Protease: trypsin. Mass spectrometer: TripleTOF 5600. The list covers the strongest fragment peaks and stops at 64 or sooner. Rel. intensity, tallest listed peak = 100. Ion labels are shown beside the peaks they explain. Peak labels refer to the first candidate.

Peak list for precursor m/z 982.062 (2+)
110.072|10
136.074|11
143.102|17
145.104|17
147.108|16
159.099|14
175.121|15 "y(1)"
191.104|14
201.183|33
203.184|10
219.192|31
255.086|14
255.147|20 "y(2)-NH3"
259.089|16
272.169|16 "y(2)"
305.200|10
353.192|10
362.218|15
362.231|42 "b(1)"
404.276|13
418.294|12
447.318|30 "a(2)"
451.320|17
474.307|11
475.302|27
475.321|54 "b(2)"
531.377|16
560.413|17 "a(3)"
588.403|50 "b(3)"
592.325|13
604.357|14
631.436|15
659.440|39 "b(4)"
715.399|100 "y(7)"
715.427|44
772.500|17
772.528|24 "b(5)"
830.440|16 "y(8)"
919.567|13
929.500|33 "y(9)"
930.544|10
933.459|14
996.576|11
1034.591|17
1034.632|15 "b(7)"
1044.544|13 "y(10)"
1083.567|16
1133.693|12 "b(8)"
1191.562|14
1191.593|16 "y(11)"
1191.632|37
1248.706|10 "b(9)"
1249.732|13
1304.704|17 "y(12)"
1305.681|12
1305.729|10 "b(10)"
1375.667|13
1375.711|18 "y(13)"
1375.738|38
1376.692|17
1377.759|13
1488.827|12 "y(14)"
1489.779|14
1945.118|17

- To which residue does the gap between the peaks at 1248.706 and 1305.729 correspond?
  That is a gap of 57.023, so it matches glycine (G) (residue mass 57.021).

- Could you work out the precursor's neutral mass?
  Applying (m/z − 1.00728) × 2 yields 1962.109 Da.

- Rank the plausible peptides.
  (itraq8)-GLIALFDVDGTLTAPR
Est. probability: 0.99

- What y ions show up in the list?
  y1, y2, y7, y8, y9, y10, y11, y12, y13 and y14.

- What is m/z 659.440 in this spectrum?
  The signal at m/z 659.440 is annotated b(4): the first 4 residues (GLIA), charge 1+.

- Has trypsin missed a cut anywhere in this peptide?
  Missed sites: 0.